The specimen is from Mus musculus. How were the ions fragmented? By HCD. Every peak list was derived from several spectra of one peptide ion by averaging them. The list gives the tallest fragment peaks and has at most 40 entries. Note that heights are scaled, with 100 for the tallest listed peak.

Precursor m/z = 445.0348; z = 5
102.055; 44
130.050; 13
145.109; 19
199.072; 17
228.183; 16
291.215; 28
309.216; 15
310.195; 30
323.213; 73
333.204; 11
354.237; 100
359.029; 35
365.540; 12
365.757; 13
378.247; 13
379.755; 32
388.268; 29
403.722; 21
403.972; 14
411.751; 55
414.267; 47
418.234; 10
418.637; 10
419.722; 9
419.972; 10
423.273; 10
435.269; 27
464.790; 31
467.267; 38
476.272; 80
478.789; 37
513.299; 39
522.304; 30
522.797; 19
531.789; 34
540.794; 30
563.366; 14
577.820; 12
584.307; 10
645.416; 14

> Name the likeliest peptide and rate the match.
(+144.10)-K(+144.10)VELS(+79.97)ESEEDK(+144.10)GSK(+144.10)
Chance of being right: 95%
Alternatives: none

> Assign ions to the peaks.
ion	m/z
E immonium	102.055
whole tag	145.109
y1	291.215
b3++	323.213
y4++	354.237
y2	378.247
b4++	379.755
y5++	411.751
b5-H3PO4++	414.267
y3	435.269
y6-H2O++	467.267
y6++	476.272
b6-H3PO4++	478.789
b7-H3PO4++	522.304
b7-H3PO4++ isotope	522.797
y7-H2O++	531.789
y7++	540.794
y8++	584.307
b3	645.416

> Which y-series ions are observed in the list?
y1, y2, y3, y4, y5, y6, y7 and y8.

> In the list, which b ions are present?
b3 and b4.

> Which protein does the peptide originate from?
Serine/arginine repetitive matrix protein 1 (Srrm1, Q52KI8), residues 457 to 470.

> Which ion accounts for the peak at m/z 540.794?
m/z 540.794 is assigned as y7++, that is, the last 7 residues (EEDKGSK), charge 2+.